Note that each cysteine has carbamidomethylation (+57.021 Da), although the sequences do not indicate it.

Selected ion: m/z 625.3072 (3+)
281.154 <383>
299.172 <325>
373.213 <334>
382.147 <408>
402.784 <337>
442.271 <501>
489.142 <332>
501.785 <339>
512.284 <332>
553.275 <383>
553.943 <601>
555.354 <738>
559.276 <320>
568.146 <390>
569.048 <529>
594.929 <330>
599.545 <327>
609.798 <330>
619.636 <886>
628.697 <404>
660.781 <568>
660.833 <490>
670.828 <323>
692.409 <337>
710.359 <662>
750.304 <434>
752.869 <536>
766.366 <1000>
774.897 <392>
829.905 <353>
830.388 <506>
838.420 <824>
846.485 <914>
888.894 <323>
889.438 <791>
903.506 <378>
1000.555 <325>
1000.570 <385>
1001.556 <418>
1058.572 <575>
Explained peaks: 766.37 = b15(2+); 846.49 = y8; 619.64 = p-17(3+); 838.42 = y16(2+); 555.35 = y5; 710.36 = y14(2+); 442.27 = y4; 1000.57 = y10; 903.51 = y9; 829.91 = y16-17(2+); 692.41 = y6; 299.17 = a3; 559.28 = y16(3+)
Peptide call: PTQQTTCGPGPGHLVPAR (0.99)
Mods: only the fixed ones
Monoisotopic mass: 1872.9265 Da
Error: -14.2 ppm
Bonds covered: 9 of 17
Observed mass: 1872.900 Da

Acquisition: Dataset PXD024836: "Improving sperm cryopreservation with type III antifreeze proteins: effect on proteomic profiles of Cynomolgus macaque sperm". Conditions of this sample: organism: Macaca fascicularis; material: sperm. Proteins were digested with trypsin. What were the spectra measured on? timsTOF Pro.